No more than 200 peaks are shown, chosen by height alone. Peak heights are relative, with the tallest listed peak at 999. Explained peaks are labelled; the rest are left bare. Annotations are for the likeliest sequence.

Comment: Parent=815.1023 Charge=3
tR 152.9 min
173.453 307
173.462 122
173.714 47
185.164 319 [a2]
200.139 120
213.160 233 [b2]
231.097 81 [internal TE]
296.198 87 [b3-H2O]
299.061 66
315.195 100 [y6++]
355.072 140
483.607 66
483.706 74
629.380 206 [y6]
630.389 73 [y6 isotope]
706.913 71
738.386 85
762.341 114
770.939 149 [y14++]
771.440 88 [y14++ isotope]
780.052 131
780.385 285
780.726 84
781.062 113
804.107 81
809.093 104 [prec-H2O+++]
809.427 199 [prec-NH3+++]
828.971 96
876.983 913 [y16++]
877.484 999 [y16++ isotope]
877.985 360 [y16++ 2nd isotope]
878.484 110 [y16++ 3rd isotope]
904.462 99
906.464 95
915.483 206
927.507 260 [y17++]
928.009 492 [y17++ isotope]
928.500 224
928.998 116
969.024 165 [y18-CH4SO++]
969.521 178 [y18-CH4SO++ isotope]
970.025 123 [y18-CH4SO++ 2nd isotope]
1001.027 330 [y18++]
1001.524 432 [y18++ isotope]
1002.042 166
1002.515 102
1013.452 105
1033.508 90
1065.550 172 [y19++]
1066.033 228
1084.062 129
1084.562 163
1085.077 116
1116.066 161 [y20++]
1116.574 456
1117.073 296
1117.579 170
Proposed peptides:
* VLTEM[Oxidation]TPDEVIQTLLDAGLRGR (confidence 90%)
Modifications: oxidation on M5; Calculated mass: 2442.2788 Da; Share of listed intensity explained: 57%; From protein: Respiratory-chain NADH dehydrogenase 51 Kd subunit (CLOSTASPAR_04869, C0D6H2); Location: 123-144; Species: [Clostridium] asparagiforme; Precursor neutral mass: 2442.285 Da; Stretches of unproven order: V1-L2, P7-D8, E9-D16, A17-R22

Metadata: Digestion was done with trypsin. Recorded on Orbitrap Fusion.